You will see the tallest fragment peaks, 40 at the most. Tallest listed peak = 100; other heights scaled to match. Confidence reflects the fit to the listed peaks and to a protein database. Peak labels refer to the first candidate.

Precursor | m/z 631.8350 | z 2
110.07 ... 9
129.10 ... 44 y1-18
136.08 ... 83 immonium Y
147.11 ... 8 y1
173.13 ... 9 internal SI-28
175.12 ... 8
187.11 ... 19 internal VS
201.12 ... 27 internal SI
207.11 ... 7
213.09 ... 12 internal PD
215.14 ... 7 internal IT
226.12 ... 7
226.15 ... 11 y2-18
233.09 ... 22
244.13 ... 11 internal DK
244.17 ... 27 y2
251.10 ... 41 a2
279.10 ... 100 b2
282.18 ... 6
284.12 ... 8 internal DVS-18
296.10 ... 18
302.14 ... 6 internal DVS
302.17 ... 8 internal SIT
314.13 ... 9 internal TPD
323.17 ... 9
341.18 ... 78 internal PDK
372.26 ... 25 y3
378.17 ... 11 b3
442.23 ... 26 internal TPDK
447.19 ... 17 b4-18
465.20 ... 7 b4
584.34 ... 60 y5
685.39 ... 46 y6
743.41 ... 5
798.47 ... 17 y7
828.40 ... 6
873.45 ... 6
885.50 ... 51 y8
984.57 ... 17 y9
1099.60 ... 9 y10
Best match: YDVSITPDKPK (confidence 99%)
Chemical formula: C57H91N13O19 | Calculated monoisotopic mass: 1261.6554 Da | Intensity explained: 89% | Measured neutral mass: 1261.655 Da | Residues the ladder does not order: P7-D8

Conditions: The study's record names Spodoptera frugiperda and Trichoplusia ni. Digestion: trypsin. Note that fragments of known charge are reported as if singly charged.